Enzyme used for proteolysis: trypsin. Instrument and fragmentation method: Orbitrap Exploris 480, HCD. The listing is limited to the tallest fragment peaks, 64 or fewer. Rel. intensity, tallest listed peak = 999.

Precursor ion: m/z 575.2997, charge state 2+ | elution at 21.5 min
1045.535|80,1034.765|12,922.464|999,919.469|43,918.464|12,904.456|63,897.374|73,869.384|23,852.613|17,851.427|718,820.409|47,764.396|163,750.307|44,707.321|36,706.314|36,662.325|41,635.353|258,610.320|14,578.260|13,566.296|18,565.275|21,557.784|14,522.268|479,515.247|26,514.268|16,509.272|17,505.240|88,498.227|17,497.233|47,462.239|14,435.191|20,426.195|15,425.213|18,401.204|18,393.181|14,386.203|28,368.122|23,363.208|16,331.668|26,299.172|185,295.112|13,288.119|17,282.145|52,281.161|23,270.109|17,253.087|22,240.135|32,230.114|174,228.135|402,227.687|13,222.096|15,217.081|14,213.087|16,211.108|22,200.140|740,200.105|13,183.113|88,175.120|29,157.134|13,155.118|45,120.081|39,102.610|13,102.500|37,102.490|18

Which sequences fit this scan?
* NLASEIPSYR (confident, 99%)

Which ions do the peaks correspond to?
175.12 is y1 | 200.14 is a2 | 211.11 is b2-NH3 | 217.08 is internal-SE | 228.14 is b2 | 270.11 is internal-ASE-H2O | 281.16 is b3-H2O | 282.15 is b3-NH3 | 288.12 is internal-ASE | 299.17 is b3 | 386.20 is b4 | 401.20 is internal-LASE | 425.21 is y3 | 497.23 is b5-H2O | 505.24 is y4-NH3 | 509.27 is y9-H2O²⁺ | 515.25 is b5 | 522.27 is y4 | 566.30 is precursor-H2O²⁺ | 610.32 is b6-H2O | 635.35 is y5 | 764.40 is y6 | 851.43 is y7 | 904.46 is y8-H2O | 922.46 is y8

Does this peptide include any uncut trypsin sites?
It has none.